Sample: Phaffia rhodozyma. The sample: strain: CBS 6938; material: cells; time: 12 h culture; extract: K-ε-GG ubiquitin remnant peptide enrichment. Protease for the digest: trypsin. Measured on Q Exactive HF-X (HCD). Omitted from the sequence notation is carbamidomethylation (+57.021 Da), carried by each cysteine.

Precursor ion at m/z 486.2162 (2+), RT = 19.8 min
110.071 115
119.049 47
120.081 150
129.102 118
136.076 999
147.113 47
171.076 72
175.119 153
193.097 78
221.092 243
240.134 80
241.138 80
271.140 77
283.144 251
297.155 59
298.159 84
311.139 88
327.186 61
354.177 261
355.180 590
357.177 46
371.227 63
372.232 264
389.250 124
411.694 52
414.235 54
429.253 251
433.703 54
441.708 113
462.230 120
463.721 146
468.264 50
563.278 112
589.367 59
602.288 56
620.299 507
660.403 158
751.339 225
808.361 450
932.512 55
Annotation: y1 +R 175.119; y4 +SAE 462.230; y5 +T 563.278; y6 +G 620.299; y7 +M 751.339; y8 +G 808.361; b2 +YG 221.092; y6-H2O 602.288; a2 193.097; imm. Y 136.076
Best match: YGMGTSAER
Certainty: 99%
Alternatives: none close
Modifications: none
Molecular formula: C39H62N12O15S
Theoretical neutral mass: 970.4178 Da
Precursor mass error: +0.0 ppm
Bonds covered: 6 of 8
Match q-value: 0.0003
From protein: Pyruvate dehydrogenase E1 component subunit alpha (A0A0F7SLV6)
Protein's organism: Phaffia rhodozyma
Order not fixed by the main ion series: S6-E8